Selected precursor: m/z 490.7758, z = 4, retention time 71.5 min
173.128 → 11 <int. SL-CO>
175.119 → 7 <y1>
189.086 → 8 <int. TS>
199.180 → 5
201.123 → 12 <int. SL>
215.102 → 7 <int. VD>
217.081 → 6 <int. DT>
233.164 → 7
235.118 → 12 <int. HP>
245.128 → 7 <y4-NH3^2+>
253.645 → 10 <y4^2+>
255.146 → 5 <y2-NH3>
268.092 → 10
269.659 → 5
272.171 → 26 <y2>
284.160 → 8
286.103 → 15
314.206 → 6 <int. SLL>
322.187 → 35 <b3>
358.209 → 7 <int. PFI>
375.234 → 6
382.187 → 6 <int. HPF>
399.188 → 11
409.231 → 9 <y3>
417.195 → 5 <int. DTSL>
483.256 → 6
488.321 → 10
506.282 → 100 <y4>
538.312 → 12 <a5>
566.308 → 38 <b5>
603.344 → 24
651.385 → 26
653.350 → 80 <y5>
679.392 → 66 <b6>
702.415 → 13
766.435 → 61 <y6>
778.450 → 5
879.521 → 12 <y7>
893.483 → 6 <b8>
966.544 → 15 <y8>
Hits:
  LAHPFIVDTSLLFPHPR (high)
Precursor mass error: +0.5 ppm
Matched intensity: 79%
Cleavages seen: 12 of 16
Source protein: Exonuclease domain-containing protein (SMACR_00489, A0A8S8ZZG6)
Protein's organism: Sordaria macrospora
Measured neutral mass: 1959.074 Da
Residues the ladder does not order: L1-H3, P4-F5, V7-D8

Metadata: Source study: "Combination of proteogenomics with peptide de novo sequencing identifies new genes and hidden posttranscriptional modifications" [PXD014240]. Biological source: Sordaria macrospora. Sample conditions: strain: R19027 (wild type); genotype: wild type; genome: PRJNA391581; material: mycelium; time: 7 days; medium: BMM liquid medium; method: trypsin digestion, pH 8. The digest was prepared with trypsin.